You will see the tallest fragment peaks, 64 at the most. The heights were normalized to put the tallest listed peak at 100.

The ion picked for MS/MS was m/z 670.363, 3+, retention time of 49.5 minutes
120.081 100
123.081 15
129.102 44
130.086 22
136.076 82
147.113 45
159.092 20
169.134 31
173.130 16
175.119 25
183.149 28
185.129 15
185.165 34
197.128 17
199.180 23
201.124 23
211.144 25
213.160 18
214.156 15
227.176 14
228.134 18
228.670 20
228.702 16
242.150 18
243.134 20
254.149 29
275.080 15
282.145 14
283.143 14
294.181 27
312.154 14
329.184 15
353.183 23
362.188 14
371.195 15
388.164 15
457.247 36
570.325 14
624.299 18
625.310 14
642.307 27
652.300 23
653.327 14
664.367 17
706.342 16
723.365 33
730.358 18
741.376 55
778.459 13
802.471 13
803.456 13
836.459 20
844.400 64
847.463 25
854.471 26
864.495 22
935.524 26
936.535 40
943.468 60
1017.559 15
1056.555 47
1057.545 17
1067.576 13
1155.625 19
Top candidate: QLSPDTVLVLVNC[Carbamidomethyl]IYFK
Estimated probability: 99%
PTMs: carbamidomethylation on C13; Formula: C93H149N21O26S; Monoisotopic mass: 2008.0703 Da; Share of listed intensity explained: 61%; Cleavages seen: 13 of 16; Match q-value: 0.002; Neutral mass: 2008.067 Da; Residues whose order the peaks leave open: Q1-L2, P4-T6
Assignments:
mz,ion
120.08,F immonium
129.10,y1-H2O
130.09,y1-NH3
136.08,Y immonium
147.11,y1
173.13,int LS-CO
185.17,int VL-CO
201.12,int LS
213.16,int VL
214.16,a2
242.15,b2
275.08,int NC[Carbamidomethyl]
294.18,y2
312.15,b3-NH3
329.18,b3
388.16,int NC[Carbamidomethyl]I
457.25,y3
570.33,y4
624.30,b6-H2O
642.31,b6
664.37,parent-H2O+++
723.37,b7-H2O
730.36,y5
741.38,b7
836.46,b8-H2O
844.40,y6
854.47,b8
935.52,b9-H2O
943.47,y7
1056.56,y8
1155.63,y9

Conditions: Digestion protease: trypsin. The mass spectrometer used was Q Exactive HF, with HCD as the fragmentation method.